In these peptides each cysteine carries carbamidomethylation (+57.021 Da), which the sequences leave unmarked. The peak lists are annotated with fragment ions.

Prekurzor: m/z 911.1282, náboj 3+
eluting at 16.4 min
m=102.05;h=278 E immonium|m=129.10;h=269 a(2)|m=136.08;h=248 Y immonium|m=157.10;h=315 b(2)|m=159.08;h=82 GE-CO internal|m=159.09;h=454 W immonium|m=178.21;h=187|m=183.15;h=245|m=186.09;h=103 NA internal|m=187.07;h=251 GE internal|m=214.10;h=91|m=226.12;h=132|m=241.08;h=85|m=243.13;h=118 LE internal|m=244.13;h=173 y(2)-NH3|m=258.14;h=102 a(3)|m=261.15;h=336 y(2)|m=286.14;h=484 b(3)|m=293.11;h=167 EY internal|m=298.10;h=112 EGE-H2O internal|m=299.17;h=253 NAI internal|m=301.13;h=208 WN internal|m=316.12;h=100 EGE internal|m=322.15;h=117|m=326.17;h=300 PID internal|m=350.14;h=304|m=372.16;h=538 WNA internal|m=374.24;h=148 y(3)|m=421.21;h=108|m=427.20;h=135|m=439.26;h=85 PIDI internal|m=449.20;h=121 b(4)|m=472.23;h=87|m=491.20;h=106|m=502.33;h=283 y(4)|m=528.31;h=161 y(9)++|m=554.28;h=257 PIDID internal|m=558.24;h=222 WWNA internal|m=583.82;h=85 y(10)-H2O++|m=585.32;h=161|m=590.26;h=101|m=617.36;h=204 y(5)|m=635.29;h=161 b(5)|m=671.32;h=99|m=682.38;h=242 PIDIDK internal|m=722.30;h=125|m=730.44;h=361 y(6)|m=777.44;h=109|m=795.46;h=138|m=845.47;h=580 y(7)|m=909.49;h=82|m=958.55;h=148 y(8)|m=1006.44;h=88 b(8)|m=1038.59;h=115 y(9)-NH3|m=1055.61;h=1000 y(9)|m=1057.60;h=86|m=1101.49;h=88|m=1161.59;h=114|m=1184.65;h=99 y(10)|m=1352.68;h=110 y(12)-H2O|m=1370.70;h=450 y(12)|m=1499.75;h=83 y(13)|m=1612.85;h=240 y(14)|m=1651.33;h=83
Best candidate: VGEYWWNAILEGEEPIDIDKINK
Confidence: 99%
Modifications: none
Formula: C126H187N29O39
Cleavages seen: 17 of 22
Stretches of unproven order: V1-G2, W6-A8, G12-E13, N22-K23

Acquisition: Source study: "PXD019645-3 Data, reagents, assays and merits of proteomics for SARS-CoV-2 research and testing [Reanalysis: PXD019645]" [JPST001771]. The sample: material: cells. Proteolysis: trypsin. For these measurements the instrument was Orbitrap Fusion Lumos.